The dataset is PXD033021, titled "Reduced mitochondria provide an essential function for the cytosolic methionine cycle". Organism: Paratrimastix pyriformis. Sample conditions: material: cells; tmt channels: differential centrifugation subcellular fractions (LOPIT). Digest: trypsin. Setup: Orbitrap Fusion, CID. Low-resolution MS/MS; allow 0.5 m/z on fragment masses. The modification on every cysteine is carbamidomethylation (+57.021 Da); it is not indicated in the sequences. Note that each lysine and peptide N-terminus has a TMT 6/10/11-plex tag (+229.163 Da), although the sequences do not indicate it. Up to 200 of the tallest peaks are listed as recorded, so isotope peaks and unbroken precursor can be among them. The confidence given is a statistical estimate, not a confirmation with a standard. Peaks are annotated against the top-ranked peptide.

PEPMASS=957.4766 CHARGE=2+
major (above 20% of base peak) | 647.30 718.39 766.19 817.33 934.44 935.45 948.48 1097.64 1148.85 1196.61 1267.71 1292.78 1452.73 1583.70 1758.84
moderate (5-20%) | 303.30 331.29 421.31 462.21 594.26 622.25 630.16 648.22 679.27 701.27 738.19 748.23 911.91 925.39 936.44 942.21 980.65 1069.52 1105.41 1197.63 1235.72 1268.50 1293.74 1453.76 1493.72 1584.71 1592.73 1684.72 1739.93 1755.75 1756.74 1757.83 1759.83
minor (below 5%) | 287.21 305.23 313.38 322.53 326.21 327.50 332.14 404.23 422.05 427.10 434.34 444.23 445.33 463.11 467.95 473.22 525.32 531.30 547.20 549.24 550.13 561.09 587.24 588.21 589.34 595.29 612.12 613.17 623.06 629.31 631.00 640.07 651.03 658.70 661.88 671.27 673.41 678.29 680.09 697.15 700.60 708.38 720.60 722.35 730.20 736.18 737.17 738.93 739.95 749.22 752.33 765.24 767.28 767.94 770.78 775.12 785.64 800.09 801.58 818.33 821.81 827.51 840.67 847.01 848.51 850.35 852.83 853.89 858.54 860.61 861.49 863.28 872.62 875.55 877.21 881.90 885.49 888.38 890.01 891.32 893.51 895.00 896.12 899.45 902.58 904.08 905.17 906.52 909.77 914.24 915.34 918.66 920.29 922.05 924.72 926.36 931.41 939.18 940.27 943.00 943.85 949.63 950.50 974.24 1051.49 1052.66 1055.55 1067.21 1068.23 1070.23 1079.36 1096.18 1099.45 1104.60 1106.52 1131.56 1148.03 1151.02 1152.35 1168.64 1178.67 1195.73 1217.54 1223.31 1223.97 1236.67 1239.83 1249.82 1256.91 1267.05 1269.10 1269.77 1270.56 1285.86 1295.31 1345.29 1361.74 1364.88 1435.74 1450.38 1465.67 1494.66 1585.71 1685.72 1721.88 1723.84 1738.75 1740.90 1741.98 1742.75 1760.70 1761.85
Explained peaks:
303.30	a1
305.23	y2-NH3
331.29	b1
421.31	y3
434.34	a2
444.23	b2-H2O
462.21	b2
463.11	b2 13C
594.26	a3
622.25	b3
623.06	b3 13C
629.31	y5-H2O
647.30	y5
648.22	y5 13C
679.27	b4
680.09	b4 13C
701.27	y6-NH3
718.39	y6
738.19	a5
748.23	b5-H2O
749.22	b5-H2O 13C
766.19	b5
767.28	b5 13C
817.33	y7
818.33	y7 13C
906.52	a7
934.44	b7
948.48	precursor-H2O++
980.65	y8
1051.49	y9
1052.66	y9 13C
1069.52	a8
1097.64	b8
1148.85	y10
1168.64	a9
1196.61	b9
1197.63	b9 13C
1235.72	y11
1236.67	y11 13C
1267.71	b10
1292.78	y12
1293.74	y12 13C
1435.74	y13-NH3
1452.73	y13
1453.76	y13 13C
1493.72	b12
1494.66	b12 13C
1583.70	y14
1584.71	y14 13C
1592.73	b13
1739.93	b14
1740.90	b14 13C
Putative IDs:
1. TMCGSPAYVAPEVFR, 99%
Mods: only the fixed ones
Theoretical neutral mass: 1912.9378 Da
Matched intensity: 67%
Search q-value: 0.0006
Protein match: CBL-interacting protein kinase 23 (PAPYR_619, A0ABQ8UU28)
Species: Paratrimastix pyriformis
Neutral mass: 1912.939 Da
Residues the ladder does not order: P11-E12